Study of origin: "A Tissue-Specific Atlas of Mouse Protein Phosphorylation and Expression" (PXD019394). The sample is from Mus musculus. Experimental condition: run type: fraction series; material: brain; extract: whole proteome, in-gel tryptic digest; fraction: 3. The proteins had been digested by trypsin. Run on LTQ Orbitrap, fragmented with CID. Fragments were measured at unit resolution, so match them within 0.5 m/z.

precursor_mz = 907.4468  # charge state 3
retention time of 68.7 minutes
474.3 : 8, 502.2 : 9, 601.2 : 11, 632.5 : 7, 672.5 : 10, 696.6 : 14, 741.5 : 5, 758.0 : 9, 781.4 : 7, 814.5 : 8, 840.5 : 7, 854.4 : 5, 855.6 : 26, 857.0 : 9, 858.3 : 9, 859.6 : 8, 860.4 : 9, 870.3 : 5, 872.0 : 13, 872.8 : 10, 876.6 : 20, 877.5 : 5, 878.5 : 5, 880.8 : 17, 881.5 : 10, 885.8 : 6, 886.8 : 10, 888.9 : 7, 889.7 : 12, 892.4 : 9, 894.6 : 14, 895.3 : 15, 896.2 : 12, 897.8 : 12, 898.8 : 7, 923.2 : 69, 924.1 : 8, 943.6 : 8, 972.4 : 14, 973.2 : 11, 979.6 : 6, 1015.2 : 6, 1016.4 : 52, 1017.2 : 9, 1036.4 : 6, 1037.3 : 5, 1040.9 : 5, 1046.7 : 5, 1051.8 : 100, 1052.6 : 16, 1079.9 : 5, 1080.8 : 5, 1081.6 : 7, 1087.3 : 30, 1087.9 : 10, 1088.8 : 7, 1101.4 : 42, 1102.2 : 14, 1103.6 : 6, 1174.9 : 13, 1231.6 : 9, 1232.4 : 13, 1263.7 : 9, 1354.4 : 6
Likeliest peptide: EENFVASVGPEGIKPVFDLGETEEK [99%]
Chemical formula: C121H186N28O43
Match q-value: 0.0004
Neutral mass: 2719.319 Da
Order not shown by the fragments: P10-E11, G12-I13, P15-L19, G20-K25
Peak assignments: 502.2 -> b4-H2O; 601.2 -> b5-H2O; 632.5 -> y11^2+; 696.6 -> y12^2+; 781.4 -> y14^2+; 876.6 -> b8; 877.5 -> b8 isotope; 894.6 -> y16^2+; 923.2 -> y17^2+; 972.4 -> y18^2+; 1015.2 -> b19^2+; 1016.4 -> y19^2+; 1051.8 -> y20^2+; 1101.4 -> y21^2+; 1174.9 -> y22^2+; 1231.6 -> y23^2+; 1263.7 -> y11